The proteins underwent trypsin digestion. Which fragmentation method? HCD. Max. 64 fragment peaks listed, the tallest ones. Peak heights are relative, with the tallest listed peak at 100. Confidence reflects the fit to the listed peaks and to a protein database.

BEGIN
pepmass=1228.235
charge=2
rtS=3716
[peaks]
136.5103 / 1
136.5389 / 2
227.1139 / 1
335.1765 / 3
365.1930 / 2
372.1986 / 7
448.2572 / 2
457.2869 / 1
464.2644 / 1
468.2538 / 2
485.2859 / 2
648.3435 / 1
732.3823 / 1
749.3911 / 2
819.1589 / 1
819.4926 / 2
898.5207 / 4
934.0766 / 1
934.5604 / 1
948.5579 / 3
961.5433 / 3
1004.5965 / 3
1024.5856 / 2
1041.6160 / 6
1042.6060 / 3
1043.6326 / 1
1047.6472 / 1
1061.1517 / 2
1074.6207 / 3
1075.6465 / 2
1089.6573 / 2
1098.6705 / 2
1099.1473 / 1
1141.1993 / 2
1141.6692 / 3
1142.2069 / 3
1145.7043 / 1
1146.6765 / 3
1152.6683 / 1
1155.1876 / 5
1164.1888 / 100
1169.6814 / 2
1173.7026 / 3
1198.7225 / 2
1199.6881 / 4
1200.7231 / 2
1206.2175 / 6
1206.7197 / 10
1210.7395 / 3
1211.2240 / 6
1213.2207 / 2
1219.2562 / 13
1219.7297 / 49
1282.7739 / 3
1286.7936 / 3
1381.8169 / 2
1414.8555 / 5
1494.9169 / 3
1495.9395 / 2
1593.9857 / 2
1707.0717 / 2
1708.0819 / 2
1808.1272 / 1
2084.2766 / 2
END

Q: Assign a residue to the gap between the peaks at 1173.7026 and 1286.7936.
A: The interval measures 113.0910 and matches leucine or isoleucine (L/I), residue mass 113.0841.

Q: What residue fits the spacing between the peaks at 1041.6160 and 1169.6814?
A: Taking the difference yields 128.0654, in agreement with glutamine (Q), residue mass 128.0586.

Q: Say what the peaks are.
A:
335.1765	y3 +GMK
448.2572	y4 +L
1041.6160	y9
1169.6814	y10 +Q
1282.7739	y11 +L
1381.8169	y12 +V
1494.9169	y13 +L
1593.9857	y14 +V
1707.0717	y15 +L
1808.1272	y16 +T
2084.2766	y18 +LY
1164.1888	y20++ +SR
372.1986	b4
485.2859	b5 +L
648.3435	b6 +Y
749.3911	b7 +T
961.5433	b9 +LV
1074.6207	b10 +L
1173.7026	b11 +V
1286.7936	b12 +L
1414.8555	b13 +Q
898.5207	b16++ +PQR
1004.5965	b18++ +VL
1061.1517	b19++ +L
1089.6573	b20++ +G
1155.1876	b21++ +M
1024.5856	y9-NH3
1152.6683	y10-NH3
468.2538	b5-NH3
1146.6765	b21-NH3++
457.2869	a5
1145.7043	a11
1219.7297	precursor-NH3++
1708.0819	y15 isotope

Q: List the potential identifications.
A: GASRLYTLVLVLQPQRVLLGMK
Match confidence: almost certain, 99%

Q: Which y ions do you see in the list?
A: y3, y4, y9, y10, y11, y12, y13, y14, y15, y16, y18 and y20.

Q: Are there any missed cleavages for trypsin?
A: It contains 2, located after R4 and R16.

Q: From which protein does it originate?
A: Oxidized purine nucleoside triphosphate hydrolase (NUDT1, P36639), residues 2 to 23.

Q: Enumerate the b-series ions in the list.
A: b4, b5, b6, b7, b9, b10, b11, b12, b13, b16, b18, b19, b20 and b21.